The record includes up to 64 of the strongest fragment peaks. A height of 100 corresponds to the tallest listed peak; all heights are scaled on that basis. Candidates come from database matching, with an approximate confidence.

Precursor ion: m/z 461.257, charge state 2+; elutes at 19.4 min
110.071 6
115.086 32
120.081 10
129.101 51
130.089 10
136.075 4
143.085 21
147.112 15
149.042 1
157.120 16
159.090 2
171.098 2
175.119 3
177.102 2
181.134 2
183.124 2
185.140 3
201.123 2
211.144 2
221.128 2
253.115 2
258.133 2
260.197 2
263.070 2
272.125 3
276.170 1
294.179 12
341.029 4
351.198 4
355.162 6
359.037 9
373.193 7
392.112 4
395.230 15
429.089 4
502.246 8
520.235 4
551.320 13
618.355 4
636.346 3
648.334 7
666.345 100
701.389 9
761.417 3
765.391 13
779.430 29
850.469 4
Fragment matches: 115.086 a2; 120.081 imm. F; 129.101 y1-H2O; 130.089 y1-NH3; 147.112 y1; 201.123 internal-VT; 272.125 internal-N(deam)GV; 276.170 y2-H2O; 294.179 y2; 395.230 y3; 551.320 y5; 648.334 y6-H2O; 666.345 y6; 761.417 y7-H2O; 779.430 y7; 850.469 y8
First choice: AAIN(deam)GVTFK, 99%
Mods: deamidation on N4
Elemental formula: C42H68N10O13
Monoisotopic mass: 920.4967 Da
Measured neutral mass: 920.499 Da
Order taken from the database: G5-V6

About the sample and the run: Protein digestion was performed with trypsin.